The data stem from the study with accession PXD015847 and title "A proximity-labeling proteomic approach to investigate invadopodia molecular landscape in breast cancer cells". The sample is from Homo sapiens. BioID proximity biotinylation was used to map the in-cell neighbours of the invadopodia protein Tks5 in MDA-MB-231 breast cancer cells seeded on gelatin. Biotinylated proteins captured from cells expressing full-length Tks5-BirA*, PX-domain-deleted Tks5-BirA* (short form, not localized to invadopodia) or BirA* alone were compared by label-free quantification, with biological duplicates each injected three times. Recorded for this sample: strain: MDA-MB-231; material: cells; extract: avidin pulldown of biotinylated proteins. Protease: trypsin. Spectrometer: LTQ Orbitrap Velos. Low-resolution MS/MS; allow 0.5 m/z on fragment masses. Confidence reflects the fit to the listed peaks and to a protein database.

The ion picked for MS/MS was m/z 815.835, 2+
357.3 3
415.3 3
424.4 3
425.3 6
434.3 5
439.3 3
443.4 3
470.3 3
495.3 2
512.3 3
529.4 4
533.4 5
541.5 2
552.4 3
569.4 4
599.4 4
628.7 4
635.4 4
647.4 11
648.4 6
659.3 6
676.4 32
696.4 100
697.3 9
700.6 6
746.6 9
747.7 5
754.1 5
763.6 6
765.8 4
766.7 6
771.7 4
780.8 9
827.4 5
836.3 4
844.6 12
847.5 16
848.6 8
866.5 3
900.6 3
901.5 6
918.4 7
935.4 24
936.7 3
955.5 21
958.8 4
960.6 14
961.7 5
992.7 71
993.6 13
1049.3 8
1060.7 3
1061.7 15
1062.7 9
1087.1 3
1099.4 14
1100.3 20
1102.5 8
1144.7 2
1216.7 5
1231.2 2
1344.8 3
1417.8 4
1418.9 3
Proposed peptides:
1. [Carbamidomethyl]-DNQNFC[Carbamidomethyl]VPC[Carbamidomethyl]YEK (confidence 55%)
2. D[Carbamidomethyl]NQNFC[Carbamidomethyl]VPC[Carbamidomethyl]YEK (confidence 20%)
Peak identities (best match):
- b3, 415.3
- y3, 439.3
- b4-NH3, 512.3
- y4, 599.4
- b5-NH3, 659.3
- b5, 676.4
- y5, 696.4
- y5 M+1, 697.3
- b6, 836.3
- b7-NH3, 918.4
- b7, 935.4
- y7, 955.5
- y8, 1102.5
- y9, 1216.7
- y10, 1344.8